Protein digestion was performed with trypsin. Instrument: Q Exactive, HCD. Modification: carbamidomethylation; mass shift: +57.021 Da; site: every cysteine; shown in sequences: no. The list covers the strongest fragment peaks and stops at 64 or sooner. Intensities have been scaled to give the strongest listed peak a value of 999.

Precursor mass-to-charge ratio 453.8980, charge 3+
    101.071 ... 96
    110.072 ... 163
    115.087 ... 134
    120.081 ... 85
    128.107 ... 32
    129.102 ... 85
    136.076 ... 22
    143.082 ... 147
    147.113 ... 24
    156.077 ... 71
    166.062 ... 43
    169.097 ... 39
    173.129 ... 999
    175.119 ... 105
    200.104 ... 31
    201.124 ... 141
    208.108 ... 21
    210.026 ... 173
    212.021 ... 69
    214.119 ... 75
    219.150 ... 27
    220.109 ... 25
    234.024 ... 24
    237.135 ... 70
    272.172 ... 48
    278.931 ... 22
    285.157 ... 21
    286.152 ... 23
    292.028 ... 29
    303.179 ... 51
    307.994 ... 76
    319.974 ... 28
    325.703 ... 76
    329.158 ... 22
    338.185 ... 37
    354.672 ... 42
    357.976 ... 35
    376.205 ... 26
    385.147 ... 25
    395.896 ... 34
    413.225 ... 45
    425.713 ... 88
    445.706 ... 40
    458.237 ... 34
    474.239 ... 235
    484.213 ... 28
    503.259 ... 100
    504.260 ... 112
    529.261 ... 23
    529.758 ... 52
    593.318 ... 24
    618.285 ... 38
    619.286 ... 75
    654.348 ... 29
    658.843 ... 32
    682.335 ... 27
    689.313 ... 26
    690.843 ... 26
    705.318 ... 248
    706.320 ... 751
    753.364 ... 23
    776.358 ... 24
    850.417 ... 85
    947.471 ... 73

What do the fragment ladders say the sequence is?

Taking the precursor at m/z 453.8980 with its charge of 3+, we get a neutral mass of 1358.672 Da.

y-ion ladder, read starting at the C-terminus, from H2O plus a proton (19.018):
y1 175.119: +156.101 = R
y(n) 458.237: +283.118 = possibly P + W (order not shown)
y(n) 682.335: +224.098 = possibly H + S (order not shown)
y(n) 753.364: +71.029 = A
y(n) 850.417: +97.053 = P
y(n) 947.471: +97.054 = P
Mass difference, last y ion to MH+: 412.21 = unidentified residues

From a start of one proton (1.007), the b ions read from the N-terminal end:
b2 143.082: +142.075 = possibly A + A
b3 214.119: +71.037 = A
b4 285.157: +71.038 = A

Given the precursor mass, the b ion at 285.157 and the y ion at 947.471 break bonds that are 128.06 apart: Q

What the steps support is [142.075]AAQPPA[224.098][283.118]R; they leave the rest open.

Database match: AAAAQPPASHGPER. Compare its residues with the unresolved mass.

- AA: calculated 142.074, observed 142.075
- SH: calculated 224.091, observed 224.098
- GPE: calculated 283.117, observed 283.118
Total: 1358.669 Da calculated, 1358.672 Da from the precursor.

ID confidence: 0.99
Assigned peaks:
101.071: imm Q
110.072: imm H
115.087: a2
143.082: b2
175.119: y1
214.119: b3
285.157: b4
286.152: y2-H2O
425.713: y8++
458.237: y4
474.239: y9++
529.261: y10-H2O++
529.758: y10-NH3++
682.335: y6
753.364: y7
850.417: y8
947.471: y9